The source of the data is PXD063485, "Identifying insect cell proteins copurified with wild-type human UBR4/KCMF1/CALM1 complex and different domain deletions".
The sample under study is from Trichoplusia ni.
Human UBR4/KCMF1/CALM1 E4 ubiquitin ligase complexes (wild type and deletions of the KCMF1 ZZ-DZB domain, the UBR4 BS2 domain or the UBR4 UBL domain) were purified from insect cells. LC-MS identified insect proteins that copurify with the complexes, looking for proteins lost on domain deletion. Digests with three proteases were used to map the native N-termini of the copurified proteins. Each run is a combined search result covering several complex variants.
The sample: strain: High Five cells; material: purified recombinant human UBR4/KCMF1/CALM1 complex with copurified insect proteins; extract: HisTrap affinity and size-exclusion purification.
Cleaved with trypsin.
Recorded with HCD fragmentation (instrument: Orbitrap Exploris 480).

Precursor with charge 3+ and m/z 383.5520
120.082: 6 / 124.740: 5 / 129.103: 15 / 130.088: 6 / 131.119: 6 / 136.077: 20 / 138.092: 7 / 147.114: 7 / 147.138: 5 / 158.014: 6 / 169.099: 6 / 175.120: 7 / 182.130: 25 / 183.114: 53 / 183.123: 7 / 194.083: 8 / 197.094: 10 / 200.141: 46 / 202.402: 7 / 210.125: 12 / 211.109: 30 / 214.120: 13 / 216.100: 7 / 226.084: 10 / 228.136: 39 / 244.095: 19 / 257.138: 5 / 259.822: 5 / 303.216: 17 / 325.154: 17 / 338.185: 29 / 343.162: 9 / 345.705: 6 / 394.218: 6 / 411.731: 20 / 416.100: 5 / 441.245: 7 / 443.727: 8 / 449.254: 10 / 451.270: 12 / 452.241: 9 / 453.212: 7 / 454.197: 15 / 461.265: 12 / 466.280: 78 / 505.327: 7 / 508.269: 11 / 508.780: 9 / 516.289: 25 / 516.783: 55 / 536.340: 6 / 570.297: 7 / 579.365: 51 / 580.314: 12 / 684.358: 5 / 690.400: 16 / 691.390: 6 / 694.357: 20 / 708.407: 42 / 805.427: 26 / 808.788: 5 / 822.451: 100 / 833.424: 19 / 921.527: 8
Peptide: VQVNEIYRK, probability 0.99
Elemental formula: C51H85N15O15; Error: -0.7 ppm; Bond coverage: 7 of 8; From protein: non-specific serine/threonine protein kinase (LOC113492874, A0A7E5VDN2); Neutral mass: 1147.634 Da; Residues the ladder does not order: V1-Q2
Matched peaks:
120.082: 6 n/a / 124.740: 5 n/a / 129.103: 15 y1-H2O / 130.088: 6 y1-NH3 / 131.119: 6 n/a / 136.077: 20 Imm-Y / 138.092: 7 n/a / 147.114: 7 y1 / 147.138: 5 n/a / 158.014: 6 n/a / 169.099: 6 n/a / 175.120: 7 n/a / 182.130: 25 n/a / 183.114: 53 n/a / 183.123: 7 n/a / 194.083: 8 n/a / 197.094: 10 n/a / 200.141: 46 a2 / 202.402: 7 n/a / 210.125: 12 b2-H2O / 211.109: 30 b2-NH3 / 214.120: 13 VN internal / 216.100: 7 NE-CO internal / 226.084: 10 NE-H2O internal / 228.136: 39 b2 / 244.095: 19 NE internal / 257.138: 5 n/a / 259.822: 5 n/a / 303.216: 17 y2 / 325.154: 17 VNE-H2O internal / 338.185: 29 n/a / 343.162: 9 VNE internal / 345.705: 6 y5-H2O 2+ / 394.218: 6 n/a / 411.731: 20 y6 2+ / 416.100: 5 n/a / 441.245: 7 b4 / 443.727: 8 n/a / 449.254: 10 y3-NH3 / 451.270: 12 n/a / 452.241: 9 n/a / 453.212: 7 n/a / 454.197: 15 n/a / 461.265: 12 y7 2+ / 466.280: 78 y3 / 505.327: 7 n/a / 508.269: 11 n/a / 508.780: 9 n/a / 516.289: 25 y8-H2O 2+ / 516.783: 55 y8-NH3 2+ / 536.340: 6 n/a / 570.297: 7 b5 / 579.365: 51 y4 / 580.314: 12 n/a / 684.358: 5 n/a / 690.400: 16 y5-H2O / 691.390: 6 n/a / 694.357: 20 n/a / 708.407: 42 y5 / 805.427: 26 y6-NH3 / 808.788: 5 n/a / 822.451: 100 y6 / 833.424: 19 n/a / 921.527: 8 y7